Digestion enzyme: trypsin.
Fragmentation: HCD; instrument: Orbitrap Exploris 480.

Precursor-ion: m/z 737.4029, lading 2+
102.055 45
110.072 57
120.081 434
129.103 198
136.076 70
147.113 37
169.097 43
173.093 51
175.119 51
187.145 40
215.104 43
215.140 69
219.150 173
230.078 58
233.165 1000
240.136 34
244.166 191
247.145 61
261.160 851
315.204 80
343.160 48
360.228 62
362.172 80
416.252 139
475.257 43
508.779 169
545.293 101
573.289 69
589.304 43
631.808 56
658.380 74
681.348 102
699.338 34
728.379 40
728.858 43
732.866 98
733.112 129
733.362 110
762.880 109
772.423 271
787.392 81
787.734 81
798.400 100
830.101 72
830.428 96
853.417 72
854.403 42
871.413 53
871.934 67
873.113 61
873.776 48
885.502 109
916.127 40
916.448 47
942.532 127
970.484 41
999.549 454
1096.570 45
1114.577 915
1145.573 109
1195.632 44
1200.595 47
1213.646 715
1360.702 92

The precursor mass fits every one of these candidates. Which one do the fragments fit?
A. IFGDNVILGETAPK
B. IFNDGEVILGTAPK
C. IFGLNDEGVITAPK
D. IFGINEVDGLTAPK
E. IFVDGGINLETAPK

Option E, IFVDGGINLETAPK.

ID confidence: 99%
Matched peaks: immonium E at 102.055 | immonium F at 120.081 | y1-H2O at 129.103 | y1 at 147.113 | int(AP) at 169.097 | int(TA) at 173.093 | int(VD) at 215.104 | int(FV-CO) at 219.150 | int(DGG) at 230.078 | a2 at 233.165 | y2 at 244.166 | int(FV) at 247.145 | b2 at 261.160 | y3 at 315.204 | int(DGGI) at 343.160 | b3 at 360.228 | int(FVD) at 362.172 | y4 at 416.252 | b4 at 475.257 | y5 at 545.293 | b6 at 589.304 | y6 at 658.380 | y7 at 772.423 | y8 at 885.502 | y9 at 942.532 | y10 at 999.549 | y11-H2O at 1096.570 | y11 at 1114.577 | y12-H2O at 1195.632 | y12 at 1213.646